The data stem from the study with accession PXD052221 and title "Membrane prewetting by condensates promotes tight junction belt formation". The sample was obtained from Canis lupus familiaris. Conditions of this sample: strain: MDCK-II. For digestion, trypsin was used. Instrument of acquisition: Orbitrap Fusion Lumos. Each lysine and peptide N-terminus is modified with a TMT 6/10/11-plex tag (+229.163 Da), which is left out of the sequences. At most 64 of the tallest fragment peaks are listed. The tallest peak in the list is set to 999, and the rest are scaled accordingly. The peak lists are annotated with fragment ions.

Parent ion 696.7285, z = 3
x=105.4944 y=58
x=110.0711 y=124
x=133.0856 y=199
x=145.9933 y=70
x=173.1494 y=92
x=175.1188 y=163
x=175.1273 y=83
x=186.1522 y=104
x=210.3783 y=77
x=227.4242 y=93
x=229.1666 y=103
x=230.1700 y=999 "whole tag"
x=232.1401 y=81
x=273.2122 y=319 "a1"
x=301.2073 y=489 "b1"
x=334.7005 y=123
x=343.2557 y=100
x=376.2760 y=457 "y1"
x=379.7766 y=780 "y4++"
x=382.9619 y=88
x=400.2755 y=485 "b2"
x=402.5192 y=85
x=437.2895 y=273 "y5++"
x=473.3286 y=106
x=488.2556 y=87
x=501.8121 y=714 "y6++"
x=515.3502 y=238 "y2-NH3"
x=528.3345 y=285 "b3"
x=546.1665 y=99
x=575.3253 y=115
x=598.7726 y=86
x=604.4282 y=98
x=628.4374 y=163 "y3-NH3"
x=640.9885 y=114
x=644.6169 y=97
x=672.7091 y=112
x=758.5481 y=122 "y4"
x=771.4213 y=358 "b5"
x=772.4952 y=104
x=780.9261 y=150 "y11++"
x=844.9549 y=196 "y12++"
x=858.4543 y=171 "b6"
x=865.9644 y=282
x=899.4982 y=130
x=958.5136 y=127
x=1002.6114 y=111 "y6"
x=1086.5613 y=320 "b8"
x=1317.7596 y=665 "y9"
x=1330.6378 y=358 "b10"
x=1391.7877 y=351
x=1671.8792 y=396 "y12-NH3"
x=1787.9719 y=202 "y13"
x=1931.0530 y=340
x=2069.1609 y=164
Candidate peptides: {"AVQQDSLDEDLIRK": "very high, 99%"}
Modified residues: only the fixed ones | Chemical formula: C84[13C]8H156N22[15N]2O30 | Monoisotopic mass: 2087.1628 Da | Precursor error: +0.4 ppm | Intensity explained: 67% | Cleavages seen: 9 of 13 | Order not shown by the fragments: Q4-D5, L7-D8, L11-R13